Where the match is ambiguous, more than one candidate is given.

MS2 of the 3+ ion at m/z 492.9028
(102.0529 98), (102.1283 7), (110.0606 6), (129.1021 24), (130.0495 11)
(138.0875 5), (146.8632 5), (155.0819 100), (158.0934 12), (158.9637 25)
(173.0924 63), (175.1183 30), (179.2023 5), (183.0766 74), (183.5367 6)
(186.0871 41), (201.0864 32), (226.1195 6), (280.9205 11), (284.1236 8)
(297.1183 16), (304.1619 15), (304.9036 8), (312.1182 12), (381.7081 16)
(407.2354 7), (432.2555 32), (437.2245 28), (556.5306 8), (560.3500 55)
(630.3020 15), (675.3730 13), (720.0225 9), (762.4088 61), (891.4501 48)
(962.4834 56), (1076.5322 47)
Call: EAEANAESDKKER
Chance of being right: 99%
Could also be: none
Molecular formula: C58H97N19O26; Precursor mass error: +0.9 ppm; Share of listed intensity explained: 63%
Peak labels:
m/z 175.12: y1
m/z 304.16: y2
m/z 432.26: y3
m/z 560.35: y4
m/z 675.37: y5
m/z 762.41: y6
m/z 381.71: y6 2+
m/z 891.45: y7
m/z 962.48: y8
m/z 1076.53: y9
m/z 201.09: b2
m/z 158.09: y1-NH3
m/z 437.22: y7-H2O 2+
m/z 183.08: b2-H2O
m/z 312.12: b3-H2O
m/z 173.09: a2
m/z 186.09: internal AN

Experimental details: Sample details: material: cell pellet. Proteins were proteolysed with trypsin. Instrument of acquisition: Q Exactive.